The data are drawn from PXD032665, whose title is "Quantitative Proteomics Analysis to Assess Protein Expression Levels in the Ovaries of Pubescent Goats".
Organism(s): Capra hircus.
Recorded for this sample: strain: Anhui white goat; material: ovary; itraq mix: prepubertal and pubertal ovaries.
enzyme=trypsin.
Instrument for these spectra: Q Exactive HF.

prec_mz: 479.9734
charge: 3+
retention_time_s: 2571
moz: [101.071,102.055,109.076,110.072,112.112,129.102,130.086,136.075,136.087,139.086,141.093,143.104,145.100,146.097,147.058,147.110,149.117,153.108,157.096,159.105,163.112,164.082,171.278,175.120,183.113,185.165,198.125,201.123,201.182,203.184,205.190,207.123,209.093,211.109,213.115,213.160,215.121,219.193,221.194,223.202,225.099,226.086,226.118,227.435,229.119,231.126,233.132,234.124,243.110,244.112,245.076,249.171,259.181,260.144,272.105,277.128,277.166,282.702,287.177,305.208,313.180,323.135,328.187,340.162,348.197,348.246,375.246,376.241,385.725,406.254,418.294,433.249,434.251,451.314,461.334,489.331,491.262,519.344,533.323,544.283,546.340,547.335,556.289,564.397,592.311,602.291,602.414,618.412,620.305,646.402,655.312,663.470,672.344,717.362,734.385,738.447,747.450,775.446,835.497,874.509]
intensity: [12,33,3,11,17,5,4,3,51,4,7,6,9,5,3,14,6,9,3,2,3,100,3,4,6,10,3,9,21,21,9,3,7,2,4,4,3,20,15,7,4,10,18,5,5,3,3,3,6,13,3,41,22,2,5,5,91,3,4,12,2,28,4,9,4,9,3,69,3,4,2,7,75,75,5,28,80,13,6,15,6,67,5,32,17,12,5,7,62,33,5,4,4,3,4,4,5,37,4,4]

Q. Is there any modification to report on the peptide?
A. Yes. Modification list: an iTRAQ 8-plex tag on the N-terminus and an iTRAQ 8-plex tag on K7.

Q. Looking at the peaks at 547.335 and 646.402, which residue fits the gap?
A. The gap comes to 99.067. The residue that fits is valine (V), residue mass 99.068.

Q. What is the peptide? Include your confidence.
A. {"(itraq8)-ELVEVIK(itraq8)": "95%"}

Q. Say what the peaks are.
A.
434.25 → b1
451.31 → y1
547.34 → b2
775.45 → b4
102.06 → immonium E
646.40 → b3
564.40 → y2
519.34 → a2
305.21 → cleaved tag
618.41 → a3
747.45 → a4
406.25 → a1
663.47 → y3
874.51 → b5
328.19 → internal-VEV
282.70 → y2^2+